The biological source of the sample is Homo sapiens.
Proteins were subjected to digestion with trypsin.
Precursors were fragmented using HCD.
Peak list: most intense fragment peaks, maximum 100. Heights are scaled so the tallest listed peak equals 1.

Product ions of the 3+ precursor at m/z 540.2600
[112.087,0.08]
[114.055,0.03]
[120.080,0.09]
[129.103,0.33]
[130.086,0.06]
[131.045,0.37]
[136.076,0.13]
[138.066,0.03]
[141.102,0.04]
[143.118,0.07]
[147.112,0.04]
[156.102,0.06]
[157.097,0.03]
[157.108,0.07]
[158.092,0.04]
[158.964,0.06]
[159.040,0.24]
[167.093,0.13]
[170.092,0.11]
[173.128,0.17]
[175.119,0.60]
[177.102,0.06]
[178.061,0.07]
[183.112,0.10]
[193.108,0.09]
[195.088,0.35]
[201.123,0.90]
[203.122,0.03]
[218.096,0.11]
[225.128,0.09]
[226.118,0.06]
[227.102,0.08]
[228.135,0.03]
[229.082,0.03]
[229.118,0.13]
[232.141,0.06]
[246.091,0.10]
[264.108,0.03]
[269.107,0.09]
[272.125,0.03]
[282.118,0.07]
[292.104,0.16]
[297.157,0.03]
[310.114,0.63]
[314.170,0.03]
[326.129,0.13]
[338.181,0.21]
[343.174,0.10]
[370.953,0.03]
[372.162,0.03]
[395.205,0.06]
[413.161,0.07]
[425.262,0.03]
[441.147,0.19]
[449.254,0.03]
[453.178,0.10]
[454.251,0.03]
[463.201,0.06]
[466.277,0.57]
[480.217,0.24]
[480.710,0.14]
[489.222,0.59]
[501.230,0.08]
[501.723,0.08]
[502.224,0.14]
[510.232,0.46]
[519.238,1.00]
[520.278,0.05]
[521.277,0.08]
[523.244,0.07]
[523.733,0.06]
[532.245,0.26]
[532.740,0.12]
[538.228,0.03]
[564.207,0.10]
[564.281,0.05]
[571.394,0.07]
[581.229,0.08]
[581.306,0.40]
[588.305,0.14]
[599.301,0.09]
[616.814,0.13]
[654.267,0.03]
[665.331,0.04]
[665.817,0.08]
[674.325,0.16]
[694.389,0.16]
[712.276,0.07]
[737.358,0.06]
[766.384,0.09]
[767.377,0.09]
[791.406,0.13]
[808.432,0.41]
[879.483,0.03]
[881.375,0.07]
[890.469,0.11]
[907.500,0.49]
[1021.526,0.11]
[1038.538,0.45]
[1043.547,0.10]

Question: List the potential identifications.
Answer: [Carbamyl]-DIDGHMVNLDKYR - 0.99

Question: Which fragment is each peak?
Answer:
  112.087 imm R-NH3
  131.045 a1+
  136.076 imm Y
  157.108 y1-H2O+
  158.092 y1-NH3+
  159.040 b1+
  175.119 y1+
  225.128 y3-NH3++
  272.125 b2+
  282.118 b5-H2O++
  310.114 internal-DGH
  326.129 internal-GHM
  338.181 y2+
  449.254 y3-NH3+
  454.251 y7++
  463.201 b8++
  466.277 y3+
  520.278 internal-LDKY
  564.281 y4-NH3+
  581.229 b5+
  581.306 y4+
  588.305 y9++
  616.814 y10++
  665.331 y11-H2O++
  665.817 y11-NH3++
  674.325 y11++
  694.389 y5+
  712.276 b6+
  791.406 y6-NH3+
  808.432 y6+
  890.469 y7-NH3+
  907.500 y7+
  1021.526 y8-NH3+
  1038.538 y8+

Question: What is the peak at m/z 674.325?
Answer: m/z: 674.325 | Ion: y11++ | Description: the last 11 residues (DGHMVNLDKYR), charge 2+

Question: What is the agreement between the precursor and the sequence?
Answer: Error in ppm: +0.8 (calculated m/z 540.2596).

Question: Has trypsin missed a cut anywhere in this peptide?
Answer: The sequence shows 1: after K11.

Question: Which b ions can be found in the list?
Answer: b1, b2, b5, b6 and b8.